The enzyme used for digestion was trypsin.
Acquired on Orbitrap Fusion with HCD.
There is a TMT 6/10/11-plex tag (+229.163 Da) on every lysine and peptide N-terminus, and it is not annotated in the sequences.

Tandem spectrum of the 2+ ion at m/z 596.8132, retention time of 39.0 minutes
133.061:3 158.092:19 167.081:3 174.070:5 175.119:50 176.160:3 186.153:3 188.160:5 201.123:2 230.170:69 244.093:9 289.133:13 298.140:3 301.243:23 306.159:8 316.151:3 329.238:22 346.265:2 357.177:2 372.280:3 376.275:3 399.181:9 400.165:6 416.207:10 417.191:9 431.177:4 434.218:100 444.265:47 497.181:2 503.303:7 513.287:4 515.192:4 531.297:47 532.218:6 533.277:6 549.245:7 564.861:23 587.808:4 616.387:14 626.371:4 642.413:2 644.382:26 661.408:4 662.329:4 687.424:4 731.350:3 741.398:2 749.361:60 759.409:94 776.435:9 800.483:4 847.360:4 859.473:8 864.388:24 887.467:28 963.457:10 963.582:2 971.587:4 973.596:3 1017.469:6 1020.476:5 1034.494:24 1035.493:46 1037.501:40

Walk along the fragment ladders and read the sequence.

For precursor m/z 596.8132 and charge 2+: neutral mass 1191.612 Da.

In the y series, reading runs from the C-terminus and begins at water plus a proton (19.018):
y1 175.119: +156.101 = R
y2 306.159: +131.040 = M
y3 434.218: +128.059 = Q
y4 549.245: +115.027 = D
y5 662.329: +113.084 = L/I
y6 749.361: +87.032 = S
y7 864.388: +115.027 = D
Difference between MH+ and the last y ion: 328.23 = V with the terminal +229.16

From a start of one proton (1.007), the b ions read from the N-terminal end:
b1 329.238: +328.231 = V with the terminal +229.16
b2 444.265: +115.027 = D
b3 531.297: +87.032 = S
b4 644.382: +113.085 = L/I
b5 759.409: +115.027 = D
b6 887.467: +128.058 = Q
Whole peptide (MH+, less water) minus the last b ion: 287.14 = possibly M + R, or T + W (order not shown)

The peptide comes out as VDSIDQMR, calculated mass 1191.612 Da. Telling L from I takes more than these masses.

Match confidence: very strong
What each peak is:
175.119: y1+
306.159: y2+
434.218: y3+
549.245: y4+
662.329: y5+
749.361: y6+
864.388: y7+
329.238: b1+
444.265: b2+
531.297: b3+
644.382: b4+
759.409: b5+
887.467: b6+
158.092: y1-NH3+
289.133: y2-NH3+
416.207: y3-H2O+
417.191: y3-NH3+
532.218: y4-NH3+
731.350: y6-H2O+
847.360: y7-NH3+
513.287: b3-H2O+
626.371: b4-H2O+
741.398: b5-H2O+
301.243: a1+
503.303: a3+
616.387: a4+
859.473: a6+
587.808: precursor-H2O++
201.123: SI internal
244.093: DQ internal
298.140: DSI-H2O internal
316.151: DSI internal
357.177: IDQ internal
431.177: DSID internal
230.170: tag ion